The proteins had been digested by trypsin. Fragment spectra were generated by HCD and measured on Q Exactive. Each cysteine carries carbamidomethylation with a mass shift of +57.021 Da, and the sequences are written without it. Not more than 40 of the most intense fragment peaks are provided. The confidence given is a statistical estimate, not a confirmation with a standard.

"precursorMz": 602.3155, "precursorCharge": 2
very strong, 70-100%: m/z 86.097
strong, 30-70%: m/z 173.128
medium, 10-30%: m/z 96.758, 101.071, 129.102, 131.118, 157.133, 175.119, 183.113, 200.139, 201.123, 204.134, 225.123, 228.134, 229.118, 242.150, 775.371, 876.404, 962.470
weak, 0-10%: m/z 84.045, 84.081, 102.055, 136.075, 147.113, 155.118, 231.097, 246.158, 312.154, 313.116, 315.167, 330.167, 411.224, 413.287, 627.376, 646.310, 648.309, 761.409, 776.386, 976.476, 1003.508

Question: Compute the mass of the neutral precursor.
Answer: The m/z less the proton mass (1.00728), all multiplied by 2, is 1202.616 Da.

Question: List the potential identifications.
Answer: LQSNLSDLEGK
Conf.: 0.99

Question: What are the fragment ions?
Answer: y1 147.113 | y2 204.134 | y6 648.309 | y7 761.409 | y9 962.470 | b2 242.150 | y1-H2O 129.102 | y3-H2O 315.167 | b2-NH3 225.123 | b3-NH3 312.154 | imm E-H2O 84.045 | imm K-NH3 84.081 | imm L/I 86.097 | imm Q 101.071 | imm E 102.055

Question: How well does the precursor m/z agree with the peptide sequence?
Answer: That is an error of +1.8 ppm, since the calculated m/z is 602.3144.

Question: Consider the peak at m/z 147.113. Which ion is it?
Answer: m/z 147.113 is identified as y1, representing the last residue (K), charge 1+.

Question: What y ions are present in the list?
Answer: y1, y2, y6, y7 and y9.